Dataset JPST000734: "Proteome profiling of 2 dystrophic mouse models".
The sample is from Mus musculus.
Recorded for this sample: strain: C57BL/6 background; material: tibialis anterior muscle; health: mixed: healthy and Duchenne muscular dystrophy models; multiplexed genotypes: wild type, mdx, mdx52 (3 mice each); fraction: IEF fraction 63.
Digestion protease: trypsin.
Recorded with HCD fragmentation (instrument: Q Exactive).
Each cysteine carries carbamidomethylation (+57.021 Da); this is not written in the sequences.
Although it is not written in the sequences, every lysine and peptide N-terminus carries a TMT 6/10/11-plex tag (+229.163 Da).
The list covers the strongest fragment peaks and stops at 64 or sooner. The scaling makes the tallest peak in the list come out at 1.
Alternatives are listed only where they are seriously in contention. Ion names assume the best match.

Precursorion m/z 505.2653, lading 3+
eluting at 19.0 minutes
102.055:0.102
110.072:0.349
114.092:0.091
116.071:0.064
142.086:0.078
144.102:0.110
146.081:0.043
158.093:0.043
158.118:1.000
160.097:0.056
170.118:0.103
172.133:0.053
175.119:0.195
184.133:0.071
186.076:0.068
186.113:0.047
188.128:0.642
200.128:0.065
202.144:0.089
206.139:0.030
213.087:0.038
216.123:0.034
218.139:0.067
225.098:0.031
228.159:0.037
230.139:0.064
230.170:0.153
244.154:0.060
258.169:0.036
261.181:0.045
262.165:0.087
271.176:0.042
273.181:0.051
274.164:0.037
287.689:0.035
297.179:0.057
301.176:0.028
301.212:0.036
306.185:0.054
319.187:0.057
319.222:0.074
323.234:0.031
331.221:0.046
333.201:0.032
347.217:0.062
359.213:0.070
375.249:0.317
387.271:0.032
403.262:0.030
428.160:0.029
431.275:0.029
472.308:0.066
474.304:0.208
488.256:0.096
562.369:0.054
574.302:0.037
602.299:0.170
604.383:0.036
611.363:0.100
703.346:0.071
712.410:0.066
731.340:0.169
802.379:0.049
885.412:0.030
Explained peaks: y1 (175.119); y3 (387.271); y4 (474.304); y5 (611.363); y5^2 (306.185); y6 (712.410); b1 (359.213); b2 (488.256); b3 (602.299); b4 (731.340); b5 (802.379); y1-NH3 (158.093); y2-NH3 (271.176); y5-H2O^2 (297.179); b6-H2O (885.412); a1 (331.221); a3 (574.302); a4 (703.346); imm E (102.055); imm H (110.072); intact tag (230.170)
Proposed peptide: EENEATHSVLR, probability 99%
Formula: C60[13C]4H105N18[15N]O23
Monoisotopic mass: 1512.7735 Da
Matched intensity: 34%
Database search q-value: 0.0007
Observed mass: 1512.774 Da
Order not shown by the fragments: V9-L10